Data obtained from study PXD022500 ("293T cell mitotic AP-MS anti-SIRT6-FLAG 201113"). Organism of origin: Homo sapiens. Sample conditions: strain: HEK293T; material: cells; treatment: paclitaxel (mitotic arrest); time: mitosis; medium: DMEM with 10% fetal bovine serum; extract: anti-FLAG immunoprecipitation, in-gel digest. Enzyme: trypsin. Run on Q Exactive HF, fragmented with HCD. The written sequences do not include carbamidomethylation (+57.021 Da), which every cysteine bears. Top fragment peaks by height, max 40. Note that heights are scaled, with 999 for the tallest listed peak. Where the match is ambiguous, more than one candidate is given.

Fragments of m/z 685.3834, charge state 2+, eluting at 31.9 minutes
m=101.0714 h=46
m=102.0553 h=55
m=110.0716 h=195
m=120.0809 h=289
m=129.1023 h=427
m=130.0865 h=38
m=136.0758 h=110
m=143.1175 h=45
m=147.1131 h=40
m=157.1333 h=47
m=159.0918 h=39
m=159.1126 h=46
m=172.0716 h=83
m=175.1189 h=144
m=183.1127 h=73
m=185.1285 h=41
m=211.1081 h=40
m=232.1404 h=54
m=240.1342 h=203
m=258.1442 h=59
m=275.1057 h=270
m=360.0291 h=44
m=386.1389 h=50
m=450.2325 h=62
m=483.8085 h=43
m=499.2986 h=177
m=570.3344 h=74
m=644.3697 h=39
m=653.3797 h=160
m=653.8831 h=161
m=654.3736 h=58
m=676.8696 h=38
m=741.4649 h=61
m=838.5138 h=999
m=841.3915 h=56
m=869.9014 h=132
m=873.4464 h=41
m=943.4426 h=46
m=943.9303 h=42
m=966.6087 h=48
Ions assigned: 175.1189 = y1, 232.1404 = y2, 741.4649 = y7, 838.5138 = y8, 966.6087 = y9, 483.8085 = y9++, 275.1057 = b2, 211.1081 = b2-CH4SO, 386.1389 = b3-H2O, 653.3797 = precursor-CH4SO++, 676.8696 = precursor-NH3++, 102.0553 = E immonium, 653.8831 = precursor-CH4SO++ 13C
Peptide: (+27.99)-VM(+15.99)EKPSPLLVGR
P(correct): 85%
Could also be: something unlisted (confidence 15%)
Chemical formula: C60H104N16O18S
Theoretical neutral mass: 1368.7435 Da
Explained intensity: 45%
Neutral mass: 1368.752 Da